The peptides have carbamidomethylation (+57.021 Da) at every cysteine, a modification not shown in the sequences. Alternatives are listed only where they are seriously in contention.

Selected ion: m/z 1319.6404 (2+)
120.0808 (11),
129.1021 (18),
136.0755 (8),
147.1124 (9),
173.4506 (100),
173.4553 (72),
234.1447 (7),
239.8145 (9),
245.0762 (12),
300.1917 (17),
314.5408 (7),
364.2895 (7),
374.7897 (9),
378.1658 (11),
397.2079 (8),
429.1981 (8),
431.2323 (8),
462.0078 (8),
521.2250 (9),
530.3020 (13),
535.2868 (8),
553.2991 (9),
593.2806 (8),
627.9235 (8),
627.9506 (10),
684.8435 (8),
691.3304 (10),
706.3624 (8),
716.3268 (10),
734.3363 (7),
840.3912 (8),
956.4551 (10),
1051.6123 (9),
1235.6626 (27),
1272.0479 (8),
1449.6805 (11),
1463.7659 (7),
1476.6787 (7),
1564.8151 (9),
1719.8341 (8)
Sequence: VYDELALDSAIEYSISYIETESK
Certainty: 0.90
Modified residues: none; Matched intensity: 19%; Backbone bonds with an ion: 8 of 22; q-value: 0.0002; Protein: Uncharacterized protein (SMUL_1495, A0AA86AL15); Residues: 78-100; Protein's organism: Sulfurospirillum multivorans; Neutral mass: 2637.266 Da; Residues whose order the peaks leave open: V1-D3, E4-A6, L7-D8, S9-I15, S16-Y17, E19-E21
Assigned peaks:
129.1021 y1-18
136.0755 immonium Y
147.1124 y1
234.1447 y2
378.1658 b3
593.2806 y5
691.3304 b6
706.3624 y6
716.3268 y12-17^2
956.4551 y8
1719.8341 y15

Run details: Species listed for the study: Sulfurospirillum multivorans and Sulfurospirillum cavolei NBRC 109482. Recorded for this sample: material: cells; extract: crude extract, short SDS gel cleanup. The protein sample was treated with trypsin for digestion. For these measurements the instrument was Orbitrap Fusion and fragmentation was done by HCD.